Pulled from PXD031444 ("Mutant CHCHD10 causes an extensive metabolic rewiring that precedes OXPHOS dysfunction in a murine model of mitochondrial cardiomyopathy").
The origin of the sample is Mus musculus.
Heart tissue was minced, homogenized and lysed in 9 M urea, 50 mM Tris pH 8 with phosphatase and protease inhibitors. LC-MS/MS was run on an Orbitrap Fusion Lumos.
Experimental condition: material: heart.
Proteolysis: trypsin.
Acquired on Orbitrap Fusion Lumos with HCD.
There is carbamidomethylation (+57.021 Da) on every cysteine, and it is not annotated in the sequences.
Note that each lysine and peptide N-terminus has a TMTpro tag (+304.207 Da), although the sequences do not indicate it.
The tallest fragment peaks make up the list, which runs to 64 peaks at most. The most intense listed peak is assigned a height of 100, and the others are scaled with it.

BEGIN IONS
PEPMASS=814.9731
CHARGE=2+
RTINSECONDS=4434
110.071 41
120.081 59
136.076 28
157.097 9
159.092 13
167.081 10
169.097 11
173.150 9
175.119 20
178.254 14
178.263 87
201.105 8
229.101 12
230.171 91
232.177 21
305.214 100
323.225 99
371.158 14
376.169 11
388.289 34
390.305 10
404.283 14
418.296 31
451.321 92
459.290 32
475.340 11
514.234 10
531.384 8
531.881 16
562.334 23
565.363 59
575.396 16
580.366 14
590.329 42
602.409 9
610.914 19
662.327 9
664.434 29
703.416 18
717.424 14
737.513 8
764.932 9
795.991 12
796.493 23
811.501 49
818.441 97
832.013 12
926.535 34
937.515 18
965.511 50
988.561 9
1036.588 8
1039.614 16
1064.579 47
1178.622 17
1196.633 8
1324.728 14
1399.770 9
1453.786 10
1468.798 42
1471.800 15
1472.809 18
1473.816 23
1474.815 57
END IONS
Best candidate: PGMLDFVNK (confidence 99%)
Elemental formula: C62[13C]14H123N13[15N]4O19S; Backbone bonds with an ion: 7 of 8; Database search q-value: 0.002; Source protein: Enoyl-CoA delta isomerase 2 (Eci2, Q9WUR2); Position in protein: 80-88; Residues the ladder does not order: P1-G2
Ions assigned:
120.081	Imm-F
305.214	whole tag
451.321	y_1+
459.290	b_2+
562.334	a_3+
565.363	y_2+
590.329	b_3+
664.434	y_3+
703.416	b_4+
811.501	y_4+
818.441	b_5+
926.535	y_5+
937.515	a_6+
965.511	b_6+
1036.588	a_7+
1039.614	y_6+
1064.579	b_7+
1178.622	b_8+